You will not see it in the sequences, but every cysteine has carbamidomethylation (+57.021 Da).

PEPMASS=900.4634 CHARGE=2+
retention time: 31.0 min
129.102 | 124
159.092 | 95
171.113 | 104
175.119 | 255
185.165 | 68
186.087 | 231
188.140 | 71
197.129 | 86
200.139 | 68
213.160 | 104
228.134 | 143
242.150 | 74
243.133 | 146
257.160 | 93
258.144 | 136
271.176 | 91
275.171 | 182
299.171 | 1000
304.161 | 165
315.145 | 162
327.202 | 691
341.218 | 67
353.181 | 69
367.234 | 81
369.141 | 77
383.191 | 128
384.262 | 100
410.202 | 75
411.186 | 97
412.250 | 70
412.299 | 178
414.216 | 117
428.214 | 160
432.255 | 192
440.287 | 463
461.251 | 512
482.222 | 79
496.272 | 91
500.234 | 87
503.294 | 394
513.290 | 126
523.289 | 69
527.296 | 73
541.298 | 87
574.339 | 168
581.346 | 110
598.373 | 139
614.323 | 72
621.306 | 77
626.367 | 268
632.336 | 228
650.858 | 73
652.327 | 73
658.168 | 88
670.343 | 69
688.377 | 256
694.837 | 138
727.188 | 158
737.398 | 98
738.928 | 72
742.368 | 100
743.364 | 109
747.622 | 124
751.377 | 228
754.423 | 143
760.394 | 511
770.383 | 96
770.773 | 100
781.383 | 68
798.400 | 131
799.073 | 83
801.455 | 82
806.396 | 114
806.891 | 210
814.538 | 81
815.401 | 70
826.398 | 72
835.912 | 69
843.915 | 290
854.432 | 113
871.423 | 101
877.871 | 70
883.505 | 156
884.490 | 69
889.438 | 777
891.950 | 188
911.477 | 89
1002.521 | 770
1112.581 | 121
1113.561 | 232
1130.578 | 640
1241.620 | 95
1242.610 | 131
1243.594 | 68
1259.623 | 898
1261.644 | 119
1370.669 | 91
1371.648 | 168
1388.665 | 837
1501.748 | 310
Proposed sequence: IGQLEEQLEQEAKER 0.99
Modified residues: none
Theoretical neutral mass: 1798.9061 Da
Mass error: +3.4 ppm
Backbone bonds with an ion: 14 of 14
Protein: Myosin-10 (MYH10, P35580)
Protein's organism: Homo sapiens
Peak identities:
171.113: b2
175.119: y1
186.087: int. GQ
200.139: int. AK
242.150: int. QL
243.133: int. LE
258.144: int. KE
271.176: a3
299.171: b3
304.161: y2
428.214: int. GQLE
432.255: y3
500.234: int. QLEE
503.294: y4
523.289: b5-H2O
541.298: b5
614.323: y5-H2O
621.306: y10-H2O++
632.336: y5
652.327: b6-H2O
670.343: b6
694.837: y11++
742.368: y12-H2O++
743.364: y6-NH3
751.377: y12++
760.394: y6
798.400: b7
806.396: y13-H2O++
806.891: y13-NH3++
815.401: y13++
843.915: y14++
871.423: y7-H2O
889.438: y7
891.950: parent-NH3++
911.477: b8
1002.521: y8
1113.561: y9-NH3
1130.578: y9
1241.620: y10-H2O
1259.623: y10
1371.648: y11-NH3
1388.665: y11
1501.748: y12

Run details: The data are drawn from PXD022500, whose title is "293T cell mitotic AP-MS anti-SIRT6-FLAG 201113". The sample under study is from Homo sapiens. Sample details: strain: HEK293T; material: cells; treatment: paclitaxel (mitotic arrest); time: mitosis; medium: DMEM with 10% fetal bovine serum; extract: anti-FLAG immunoprecipitation, in-gel digest. Digested with trypsin. Instrument and fragmentation method: Q Exactive HF, HCD.